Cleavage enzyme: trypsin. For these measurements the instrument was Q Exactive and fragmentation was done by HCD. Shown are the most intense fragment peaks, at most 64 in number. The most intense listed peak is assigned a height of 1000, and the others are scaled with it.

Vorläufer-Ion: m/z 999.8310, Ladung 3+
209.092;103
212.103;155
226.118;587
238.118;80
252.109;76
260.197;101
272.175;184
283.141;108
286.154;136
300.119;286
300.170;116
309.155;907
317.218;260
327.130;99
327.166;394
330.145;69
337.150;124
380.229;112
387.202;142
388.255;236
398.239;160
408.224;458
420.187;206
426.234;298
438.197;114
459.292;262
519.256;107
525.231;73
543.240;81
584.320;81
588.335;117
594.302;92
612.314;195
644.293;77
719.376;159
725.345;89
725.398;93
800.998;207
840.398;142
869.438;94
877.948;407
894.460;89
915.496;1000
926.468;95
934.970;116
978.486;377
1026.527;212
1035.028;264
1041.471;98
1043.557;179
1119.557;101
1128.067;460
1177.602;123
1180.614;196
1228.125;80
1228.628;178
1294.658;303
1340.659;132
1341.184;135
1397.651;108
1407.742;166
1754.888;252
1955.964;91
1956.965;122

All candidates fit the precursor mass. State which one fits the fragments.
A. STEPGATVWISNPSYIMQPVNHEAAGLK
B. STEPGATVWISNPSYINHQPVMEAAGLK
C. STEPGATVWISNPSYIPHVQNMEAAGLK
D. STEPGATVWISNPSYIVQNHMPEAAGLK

B.

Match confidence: confident, 99%
Fragment ions: int NP 212.103, int QP 226.118, int NH 252.109, y(2) 260.197, int WI-CO 272.175, y(6)-NH3^2 286.154, b(3)-H2O 300.119, int WI 300.170, y(3) 317.218, int PGAT 327.166, int TVW 387.202, y(4) 388.255, int PGATV 426.234, y(5) 459.292, b(6)-H2O 525.231, b(6) 543.240, y(6) 588.335, int PGATVW 612.314, b(7) 644.293, y(7) 719.376, b(8)-H2O 725.345, y(16)-NH3^2 869.438, y(16)^2 877.948, y(9) 915.496, y(17)^2 934.970, y(18)^2 978.486, y(10)-NH3 1026.527, y(19)^2 1035.028, y(10) 1043.557, y(20)-NH3^2 1119.557, y(20)^2 1128.067, y(21)^2 1177.602, y(11) 1180.614, y(22)^2 1228.125, y(22)^2 iso1 1228.628, y(12) 1294.658, b(13) 1340.659, y(13) 1407.742, y(16) 1754.888, y(18) 1955.964, y(18) iso1 1956.965